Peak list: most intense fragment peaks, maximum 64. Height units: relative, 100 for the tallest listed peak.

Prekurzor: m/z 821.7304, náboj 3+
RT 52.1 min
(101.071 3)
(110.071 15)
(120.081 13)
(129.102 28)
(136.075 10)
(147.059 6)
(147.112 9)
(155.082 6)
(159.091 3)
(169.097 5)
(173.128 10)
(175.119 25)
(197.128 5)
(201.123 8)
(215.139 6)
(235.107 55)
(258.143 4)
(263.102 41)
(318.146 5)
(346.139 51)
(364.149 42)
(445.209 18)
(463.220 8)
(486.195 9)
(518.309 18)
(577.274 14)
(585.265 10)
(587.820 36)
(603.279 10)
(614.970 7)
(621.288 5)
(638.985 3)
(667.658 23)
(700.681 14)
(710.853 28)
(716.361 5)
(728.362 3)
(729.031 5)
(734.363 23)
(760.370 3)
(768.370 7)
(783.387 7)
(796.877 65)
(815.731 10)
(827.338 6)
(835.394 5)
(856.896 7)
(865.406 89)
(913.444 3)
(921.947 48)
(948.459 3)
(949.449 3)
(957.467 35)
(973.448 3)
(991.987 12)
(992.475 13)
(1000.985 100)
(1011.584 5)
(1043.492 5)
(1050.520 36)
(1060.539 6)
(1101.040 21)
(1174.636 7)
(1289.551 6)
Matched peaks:
  175.12 y1 +R
  518.31 y4 +VIM
  1174.64 y9
  587.82 y9^2
  710.85 y11^2 +MD
  768.37 y12^2 +D
  796.88 y13^2 +G
  865.41 y14^2 +H
  921.95 y15^2 +L
  957.47 y16^2 +A
  1000.99 y17^2 +S
  1050.52 y18^2 +V
  700.68 y18^3
  1101.04 y19^2 +T
  783.39 y20^3 +F
  263.10 b2 +DF
  364.15 b3 +T
  463.22 b4 +V
  621.29 b6 +SA
  734.36 b7 +L
  1289.55 b12
  973.45 b17^2
  856.90 y14-17^2
  913.44 y15-17^2
  948.46 y16-18^2
  991.99 y17-18^2
  992.48 y17-17^2
  346.14 b3-18
  445.21 b4-18
  603.28 b6-18
  716.36 b7-18
  235.11 a2
  815.73 prec-18^3
  173.13 int. TV-28
  201.12 int. TV
  258.14 int. KE
  101.07 imm(Q)
  110.07 imm(H)
  120.08 imm(F)
Match: DFTVSALHGDMDQKERDVIMR 0.99
Error: +0.5 ppm | Bonds covered: 13 of 20 | Protein: Eukaryotic initiation factor 4A-II (EIF4A2, Q14240) | Protein positions: 297-317 | Observed mass: 2462.169 Da | Order not shown by the fragments: M11-D12, Q13-D17, V18-M20

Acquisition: The sample material stems from Homo sapiens. Sample conditions: material: ejaculated spermatozoa. Peptides were produced with trypsin as the protease. Spectra were acquired by HCD fragmentation.